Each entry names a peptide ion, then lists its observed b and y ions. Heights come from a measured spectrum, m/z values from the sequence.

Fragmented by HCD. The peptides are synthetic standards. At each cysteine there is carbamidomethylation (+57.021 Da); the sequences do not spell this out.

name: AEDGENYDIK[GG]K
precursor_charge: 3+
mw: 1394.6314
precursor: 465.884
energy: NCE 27
ions:
  - [617.362, 1000, "y4"]
  - [201.087, 730, "b2"]
  - [389.251, 520, "y2"]
  - [502.335, 510, "y3"]
  - [780.425, 390, "y5"]
  - [894.468, 280, "y6"]
  - [616.221, 270, "b6"]
  - [147.113, 240, "y1"]
  - [598.283, 240, "y9(2+)"]
  - [316.114, 130, "b3"]
  - [502.178, 120, "b5"]
  - [540.770, 90, "y8(2+)"]
  - [390.716, 80, "y5(2+)"]
  - [373.135, 70, "b4"]
  - [512.259, 70, "y7(2+)"]
  - [662.804, 60, "y10(2+)"]
  - [447.738, 50, "y6(2+)"]
  - [894.311, 50, "b8"]
  - [625.270, 40, "b10(2+)"]
  - [779.284, 40, "b7"]
  - [309.184, 30, "y4(2+)"]
  - [1023.511, 30, "y7"]
  - [251.671, 20, "y3(2+)"]
  - [1080.532, 20, "y8"]

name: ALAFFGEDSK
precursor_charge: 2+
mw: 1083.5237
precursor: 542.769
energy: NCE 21
ions:
  - [900.410, 1000, "y8"]
  - [185.128, 700, "b2"]
  - [682.304, 510, "y6"]
  - [829.373, 480, "y7"]
  - [256.166, 390, "b3"]
  - [535.236, 280, "y5"]
  - [450.709, 130, "y8(2+)"]
  - [403.234, 120, "b4"]
  - [507.251, 70, "y9(2+)"]
  - [550.302, 70, "b5"]
  - [234.145, 50, "y2"]
  - [415.190, 40, "y7(2+)"]
  - [349.172, 20, "y3"]
  - [478.214, 20, "y4"]
  - [851.393, 20, "b8"]
  - [1013.494, 10, "y9"]

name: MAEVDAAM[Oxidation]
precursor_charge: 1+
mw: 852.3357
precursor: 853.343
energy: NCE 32
ions:
  - [332.127, 1000, "b3"]
  - [166.053, 880, "y1"]
  - [237.090, 800, "y2"]
  - [203.085, 710, "b2"]
  - [308.127, 270, "y3"]
  - [423.154, 230, "y4"]
  - [546.223, 170, "b5"]
  - [431.196, 120, "b4"]

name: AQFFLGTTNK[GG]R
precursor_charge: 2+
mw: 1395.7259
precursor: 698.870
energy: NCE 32
ions:
  - [790.417, 1000, "y6"]
  - [903.501, 540, "y7"]
  - [200.103, 510, "b2"]
  - [1050.569, 410, "y8"]
  - [1197.637, 380, "y9"]
  - [347.171, 300, "b3"]
  - [175.119, 180, "y1"]
  - [733.395, 170, "y5"]
  - [632.347, 120, "y4"]
  - [765.393, 100, "b7"]
  - [494.240, 50, "b4"]
  - [452.254, 30, "y7(2+)"]
  - [531.300, 30, "y3"]

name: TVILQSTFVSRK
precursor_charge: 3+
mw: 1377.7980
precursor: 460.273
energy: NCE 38
ions:
  - [824.462, 1000, "y7"]
  - [201.123, 560, "b2"]
  - [952.521, 480, "y8"]
  - [489.314, 420, "y4"]
  - [737.430, 350, "y6"]
  - [390.246, 300, "y3"]
  - [147.113, 140, "y1"]
  - [1065.605, 120, "y9"]
  - [314.207, 110, "b3"]
  - [533.306, 60, "y9(2+)"]
  - [318.695, 50, "y5(2+)"]
  - [476.764, 50, "y8(2+)"]
  - [303.214, 40, "y2"]
  - [412.735, 40, "y7(2+)"]
  - [369.219, 20, "y6(2+)"]
  - [427.292, 20, "b4"]
  - [589.848, 20, "y10(2+)"]